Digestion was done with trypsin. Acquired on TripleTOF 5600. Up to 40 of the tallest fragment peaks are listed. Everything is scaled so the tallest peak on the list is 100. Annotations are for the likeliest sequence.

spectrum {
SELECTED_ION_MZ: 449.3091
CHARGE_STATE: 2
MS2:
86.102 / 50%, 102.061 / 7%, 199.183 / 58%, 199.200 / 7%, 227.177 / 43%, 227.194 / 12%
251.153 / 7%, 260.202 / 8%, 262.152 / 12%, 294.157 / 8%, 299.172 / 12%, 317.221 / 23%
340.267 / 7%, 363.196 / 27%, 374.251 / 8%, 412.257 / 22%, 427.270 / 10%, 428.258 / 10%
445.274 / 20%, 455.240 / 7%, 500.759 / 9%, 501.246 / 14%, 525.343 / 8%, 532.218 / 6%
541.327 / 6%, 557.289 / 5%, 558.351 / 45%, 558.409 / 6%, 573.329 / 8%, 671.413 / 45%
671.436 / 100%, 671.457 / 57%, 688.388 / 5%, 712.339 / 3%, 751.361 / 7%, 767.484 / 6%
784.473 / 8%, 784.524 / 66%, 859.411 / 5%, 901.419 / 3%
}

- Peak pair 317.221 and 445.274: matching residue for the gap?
  Spacing 128.053 -> glutamine (Q), residue mass 128.059.

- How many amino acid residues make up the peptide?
  The peptide has 8 residues.

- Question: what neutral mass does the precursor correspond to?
  Using (m/z − 1.00728) × 2, the mass is 896.604 Da.

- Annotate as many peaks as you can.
  a(2) = 199.183; b(2) = 227.177; y(2) = 260.202; y(3) = 317.221; y(4)-NH3 = 428.258; y(4) = 445.274; y(5)-NH3 = 541.327; y(5) = 558.351; y(6) = 671.436; y(7)-NH3 = 767.484; y(7) = 784.524

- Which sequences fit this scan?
  1. ILILQGLK (90%)

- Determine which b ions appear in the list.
  b2.

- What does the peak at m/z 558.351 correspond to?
  That's y(5) at m/z 558.351, in other words the last 5 residues (LQGLK), charge 1+.

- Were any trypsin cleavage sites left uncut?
  Missed cleavages: none.

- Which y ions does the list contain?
  y2, y3, y4, y5, y6 and y7.